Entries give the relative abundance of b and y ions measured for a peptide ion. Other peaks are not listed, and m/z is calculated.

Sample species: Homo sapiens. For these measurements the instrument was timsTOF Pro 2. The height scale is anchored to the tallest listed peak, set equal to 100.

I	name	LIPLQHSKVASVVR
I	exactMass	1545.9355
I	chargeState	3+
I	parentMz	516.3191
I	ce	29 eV
[227.175,85] "b2";
[324.228,67] "b3";
[437.312,45] "b4";
[555.823,65] "y10 2+";
[612.365,100] "y11 2+";
[660.891,51] "y12 2+";
[717.433,44] "y13 2+";
[1110.638,47] "y10";
[1223.722,31] "y11"
$$$$

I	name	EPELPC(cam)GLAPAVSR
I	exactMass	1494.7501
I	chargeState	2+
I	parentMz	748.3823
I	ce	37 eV
[356.145,58] "b3";
[361.219,36] "y3";
[432.257,29] "y4";
[469.229,71] "b4";
[529.309,64] "y5";
[600.346,86] "y6";
[713.430,49] "y7";
[726.313,39] "b6";
[770.452,43] "y8";
[783.334,42] "b7";
[896.418,43] "b8";
[930.483,100] "y9";
[967.455,21] "b9";
[1027.535,42] "y10";
[1135.545,24] "b11"
$$$$

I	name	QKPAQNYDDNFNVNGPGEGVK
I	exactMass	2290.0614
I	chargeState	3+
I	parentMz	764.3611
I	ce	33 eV
[303.203,54] "y3";
[379.196,73] "y8 2+";
[428.730,74] "y9 2+";
[473.225,46] "b8 2+";
[559.285,40] "y11 2+";
[586.320,39] "y6";
[587.760,73] "b10 2+";
[643.341,82] "y7";
[661.294,45] "b11 2+";
[667.352,71] "b6";
[718.315,100] "b12 2+";
[731.334,53] "y14 2+";
[757.384,47] "y8";
[767.850,88] "b13 2+";
[824.871,41] "b14 2+";
[856.452,75] "y9";
[945.442,31] "b8";
[970.495,58] "y10";
[1017.961,12] "y19 2+";
[1060.469,40] "b9";
[1072.985,62] "b20 2+";
[1117.564,36] "y11";
[1174.512,75] "b10";
[1321.581,54] "b11"
$$$$

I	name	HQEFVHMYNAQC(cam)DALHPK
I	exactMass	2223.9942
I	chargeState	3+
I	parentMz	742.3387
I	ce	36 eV
[244.166,69] "y2";
[389.685,28] "b6 2+";
[395.167,7] "b3";
[455.205,86] "b7 2+";
[536.737,100] "b8 2+";
[542.236,54] "b4";
[565.346,35] "y5";
[593.759,100] "b9 2+";
[641.304,39] "b5";
[693.306,93] "b11 2+";
[773.322,74] "b12 2+";
[778.363,36] "b6";
[840.403,25] "y7";
[968.462,31] "y8";
[991.425,71] "b16 2+"
$$$$

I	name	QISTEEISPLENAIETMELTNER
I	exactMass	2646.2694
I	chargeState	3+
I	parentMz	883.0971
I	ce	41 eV
[418.204,36] "y3";
[519.252,40] "y4";
[632.336,100] "y5";
[688.315,28] "b6";
[761.379,27] "y6";
[801.399,58] "b7";
[888.431,64] "b8";
[1122.510,29] "y9";
[1235.594,53] "y10"
$$$$

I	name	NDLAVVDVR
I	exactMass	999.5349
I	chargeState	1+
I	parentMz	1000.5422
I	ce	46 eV
[274.187,49] "y2";
[343.161,46] "b3";
[389.214,39] "y3";
[414.198,14] "b4";
[513.267,43] "b5";
[587.351,100] "y5";
[727.362,68] "b7";
[771.472,56] "y7"
$$$$